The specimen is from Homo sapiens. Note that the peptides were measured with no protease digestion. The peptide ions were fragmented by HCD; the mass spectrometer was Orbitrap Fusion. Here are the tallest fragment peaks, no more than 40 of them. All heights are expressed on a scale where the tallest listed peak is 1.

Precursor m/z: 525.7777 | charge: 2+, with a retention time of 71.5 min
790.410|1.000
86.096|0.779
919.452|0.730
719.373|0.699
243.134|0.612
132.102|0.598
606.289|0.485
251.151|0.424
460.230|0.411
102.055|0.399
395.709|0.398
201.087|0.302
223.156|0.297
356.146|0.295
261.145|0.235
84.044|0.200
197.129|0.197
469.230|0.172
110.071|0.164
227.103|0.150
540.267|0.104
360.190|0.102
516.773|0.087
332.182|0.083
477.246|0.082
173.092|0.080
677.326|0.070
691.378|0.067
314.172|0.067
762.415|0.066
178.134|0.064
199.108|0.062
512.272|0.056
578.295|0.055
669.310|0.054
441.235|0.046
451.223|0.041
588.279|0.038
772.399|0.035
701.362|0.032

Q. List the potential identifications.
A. HLPEELAEL
How sure: 0.99

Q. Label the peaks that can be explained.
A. b7 790.410 | imm L/I 86.096 | b8 919.452 | b6 719.373 | y2-H2O 243.134 | y1 132.102 | b5 606.289 | b2 251.151 | b8 2+ 460.230 | imm E 102.055 | b7 2+ 395.709 | int AE 201.087 | a2 223.156 | int PEE 356.146 | y2 261.145 | imm E-H2O 84.044 | int LPEE 469.230 | imm H 110.071 | int PE 227.103 | int PEELA 540.267 | b6 2+ 360.190 | p-H2O 2+ 516.773 | y3 332.182 | b4 477.246 | int AE-CO 173.092 | a6 691.378 | y3-H2O 314.172 | a7 762.415 | int PE-CO 199.108 | a5 578.295 | int PEELAE 669.310 | b8-H2O 2+ 451.223 | b5-H2O 588.279 | b7-H2O 772.399 | b6-H2O 701.362

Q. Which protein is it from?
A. DISP complex protein LRCH3 (LRCH3, Q96II8), residues 210 to 218.

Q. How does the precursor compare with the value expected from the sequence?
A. The error is +1.4 ppm relative to the theoretical m/z of 525.7769.

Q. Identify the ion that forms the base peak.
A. m/z 790.410 is b7: the first 7 residues (HLPEELA), charge 1+.